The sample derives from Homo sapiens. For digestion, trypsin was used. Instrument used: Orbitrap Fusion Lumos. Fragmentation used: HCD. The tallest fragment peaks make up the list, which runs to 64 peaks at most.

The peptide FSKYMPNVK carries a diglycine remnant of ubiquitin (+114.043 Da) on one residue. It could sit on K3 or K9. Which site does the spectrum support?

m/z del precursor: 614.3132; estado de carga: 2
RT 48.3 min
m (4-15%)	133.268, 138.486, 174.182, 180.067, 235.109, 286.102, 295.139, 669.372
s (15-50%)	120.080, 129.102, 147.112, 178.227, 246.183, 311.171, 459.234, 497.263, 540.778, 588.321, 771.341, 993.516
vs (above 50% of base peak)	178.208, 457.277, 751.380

The modification resides on K3; written in full, FSK(gg)YMPNVK. y4 at 457.277, y5 at 588.321 and y6 at 751.380 can be matched with the modification on K3, but not with it on K9.

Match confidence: confident
Assignments:
120.080 imm. F
129.102 y1-H2O
147.112 y1
235.109 b2
246.183 y2
311.171 internal PNV
457.277 y4
459.234 b3-H2O
497.263 y7^2
540.778 y8^2
588.321 y5
751.380 y6
771.341 b5
993.516 y7